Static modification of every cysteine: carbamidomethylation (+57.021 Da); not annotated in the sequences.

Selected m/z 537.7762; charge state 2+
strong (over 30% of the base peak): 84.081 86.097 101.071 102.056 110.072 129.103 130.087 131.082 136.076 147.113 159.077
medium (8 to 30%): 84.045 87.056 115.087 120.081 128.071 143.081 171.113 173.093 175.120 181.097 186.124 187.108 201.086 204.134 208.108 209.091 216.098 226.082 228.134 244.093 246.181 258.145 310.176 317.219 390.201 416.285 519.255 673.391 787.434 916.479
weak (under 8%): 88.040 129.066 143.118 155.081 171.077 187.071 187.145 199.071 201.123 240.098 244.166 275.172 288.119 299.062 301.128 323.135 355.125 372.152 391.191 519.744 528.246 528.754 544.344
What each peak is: [(147.113, "y1"), (246.181, "y2"), (317.219, "y3"), (416.285, "y4"), (544.344, "y5"), (673.391, "y6"), (787.434, "y7"), (916.479, "y8"), (159.077, "b2"), (288.119, "b3"), (129.103, "y1-18"), (130.087, "y1-17"), (131.082, "a2"), (372.152, "int NEQ"), (84.045, "Imm-E-18"), (84.081, "Imm-K-17"), (87.056, "Imm-N"), (101.071, "Imm-Q"), (102.056, "Imm-E")]
Peptide call: SAENEQVAVK (near certain)
Chemical formula: C44H75N13O18 | Calculated mass: 1073.5353 Da | Mass error: +2.4 ppm | Matched intensity: 53% | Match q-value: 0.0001

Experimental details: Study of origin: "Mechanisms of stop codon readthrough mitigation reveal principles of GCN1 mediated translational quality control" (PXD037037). The study's record names Caenorhabditis elegans and Homo sapiens. Digestion protease: trypsin. Spectra from Q Exactive HF, fragmentation method HCD.